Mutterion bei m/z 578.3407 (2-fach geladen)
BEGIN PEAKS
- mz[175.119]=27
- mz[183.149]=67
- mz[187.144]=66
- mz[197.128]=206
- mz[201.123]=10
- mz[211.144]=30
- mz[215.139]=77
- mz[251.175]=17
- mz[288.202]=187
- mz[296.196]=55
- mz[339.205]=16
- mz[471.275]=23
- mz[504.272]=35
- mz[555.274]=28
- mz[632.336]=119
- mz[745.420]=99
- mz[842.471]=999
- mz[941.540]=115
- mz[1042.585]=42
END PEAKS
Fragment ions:
- 175.119: y1
- 288.202: y2
- 504.272: y4
- 632.336: y5
- 745.420: y6
- 842.471: y7
- 941.540: y8
- 471.275: y8++
- 1042.585: y9
- 215.139: b2
- 197.128: b2-H2O
- 296.196: b3-H2O
- 187.144: a2
- 183.149: int. PL-CO
- 201.123: int. TV
- 211.144: int. PL
- 339.205: int. PLQ
- 555.274: int. PLQTD
Candidates: {"ITVPLQTDLR": "99%"}
Formula: C51H90N14O16
Theoretical neutral mass: 1154.6659 Da
Precursor mass error: +0.8 ppm
Matched intensity: 99%
Bond coverage: 8 of 9
Species: Homo sapiens
Measured neutral mass: 1154.667 Da

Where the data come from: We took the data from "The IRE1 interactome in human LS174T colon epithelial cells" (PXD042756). Organism(s): Homo sapiens. Sample conditions: strain: LS174T; material: colon epithelial cell line. The proteins were cleaved with trypsin. For these measurements the instrument was Q Exactive. Fragment peaks have been charge-reduced to 1+ wherever their charge could be determined.